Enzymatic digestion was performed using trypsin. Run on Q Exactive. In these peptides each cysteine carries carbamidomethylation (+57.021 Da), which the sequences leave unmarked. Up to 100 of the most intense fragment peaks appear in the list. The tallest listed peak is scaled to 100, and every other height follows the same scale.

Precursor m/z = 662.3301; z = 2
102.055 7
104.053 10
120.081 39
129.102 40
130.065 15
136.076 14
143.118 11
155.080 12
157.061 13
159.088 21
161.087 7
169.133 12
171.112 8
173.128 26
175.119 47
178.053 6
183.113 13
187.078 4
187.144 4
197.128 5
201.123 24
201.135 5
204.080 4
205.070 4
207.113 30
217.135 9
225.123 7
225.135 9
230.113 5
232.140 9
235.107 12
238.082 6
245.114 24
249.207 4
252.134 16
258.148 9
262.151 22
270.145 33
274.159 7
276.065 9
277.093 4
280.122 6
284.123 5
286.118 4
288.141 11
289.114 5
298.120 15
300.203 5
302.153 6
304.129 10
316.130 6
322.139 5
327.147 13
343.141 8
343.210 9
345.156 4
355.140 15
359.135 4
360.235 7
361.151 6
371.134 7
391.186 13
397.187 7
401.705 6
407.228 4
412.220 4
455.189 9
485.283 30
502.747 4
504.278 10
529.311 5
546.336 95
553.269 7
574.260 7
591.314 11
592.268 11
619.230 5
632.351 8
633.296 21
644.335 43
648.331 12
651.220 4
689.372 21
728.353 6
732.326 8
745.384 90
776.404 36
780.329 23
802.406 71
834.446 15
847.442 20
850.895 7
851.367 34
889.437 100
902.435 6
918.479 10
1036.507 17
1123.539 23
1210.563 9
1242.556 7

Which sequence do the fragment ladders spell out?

Since the precursor at m/z 662.3301 has charge 2+, its neutral mass is 1322.646 Da.

y ions, from the C-terminus, starting at water plus a proton (19.018):
y1 175.119: +156.101 = R
y2 262.151: +87.032 = S
y4 504.278: +242.127 = possibly E + L/I, or K + N
y5 591.314: +87.036 = S
y6 648.331: +57.017 = G
y7 745.384: +97.053 = P
y8 802.406: +57.022 = G
y9 889.437: +87.031 = S
y10 1036.507: +147.070 = F
y11 1123.539: +87.032 = S
y12 1210.563: +87.024 = S
Subtract the last y ion from the whole peptide (MH+): 113.09 = L/I

These steps get as far as LSSFSGPGS[gap 242.127]SR, leaving the gaps open. L is written for L/I.

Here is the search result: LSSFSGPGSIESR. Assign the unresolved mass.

242.127 Da is IE, whose residues add up to 242.127.
Calculated mass 1322.647 Da; observed 1322.646 Da.

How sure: 0.99
Labelled peaks: {"imm E": 102.055, "imm F": 120.081, "a2": 173.128, "y1": 175.119, "b2-H2O": 183.113, "b2": 201.123, "y2": 262.151, "b3-H2O": 270.145, "SSF-H2O internal": 304.129, "SSF internal": 322.139, "y8 2+": 401.705, "y4": 504.278, "y11-H2O 2+": 553.269, "y5": 591.314, "y6": 648.331, "y7-NH3": 728.353, "y7": 745.384, "y8": 802.406, "y9": 889.437, "y10": 1036.507, "y11": 1123.539, "y12": 1210.563}